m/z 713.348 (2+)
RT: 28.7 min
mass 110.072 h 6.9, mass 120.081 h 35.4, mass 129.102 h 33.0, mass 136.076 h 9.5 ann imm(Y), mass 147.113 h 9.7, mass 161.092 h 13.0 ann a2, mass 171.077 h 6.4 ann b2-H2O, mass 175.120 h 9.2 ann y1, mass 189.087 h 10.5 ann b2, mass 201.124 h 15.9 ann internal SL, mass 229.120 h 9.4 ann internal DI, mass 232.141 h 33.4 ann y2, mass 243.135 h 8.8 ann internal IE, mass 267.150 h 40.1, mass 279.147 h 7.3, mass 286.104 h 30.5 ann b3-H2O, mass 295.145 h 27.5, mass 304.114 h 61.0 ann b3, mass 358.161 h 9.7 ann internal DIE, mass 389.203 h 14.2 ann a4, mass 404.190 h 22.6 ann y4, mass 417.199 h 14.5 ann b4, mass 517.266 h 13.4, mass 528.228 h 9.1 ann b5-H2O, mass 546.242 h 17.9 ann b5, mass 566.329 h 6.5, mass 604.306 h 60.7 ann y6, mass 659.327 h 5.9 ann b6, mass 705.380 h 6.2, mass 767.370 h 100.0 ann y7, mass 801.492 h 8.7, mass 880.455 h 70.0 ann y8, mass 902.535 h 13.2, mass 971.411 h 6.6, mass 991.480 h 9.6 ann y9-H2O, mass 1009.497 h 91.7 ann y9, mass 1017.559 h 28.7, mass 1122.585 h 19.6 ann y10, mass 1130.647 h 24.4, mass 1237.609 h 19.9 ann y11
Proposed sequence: TSDIELYSLGDGR
Reliability: firm
Could also be: nothing close
PTMs: none; Elemental formula: C60H96N16O24; Share of listed intensity explained: 72%; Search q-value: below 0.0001; Order not shown by the fragments: T1-S2, S8-L9, G10-D11

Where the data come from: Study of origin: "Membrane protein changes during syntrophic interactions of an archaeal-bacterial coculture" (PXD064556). The study covers Nitratidesulfovibrio vulgaris str. Hildenborough and Methanococcus maripaludis S2. Conditions of this sample: treatment: monoculture; material: whole cells; medium: CCMA medium, anaerobic, 37 °C; time: stationary phase. Proteolysis was carried out with trypsin. The instrument in this experiment was Orbitrap Exploris 480; ions were fragmented by HCD.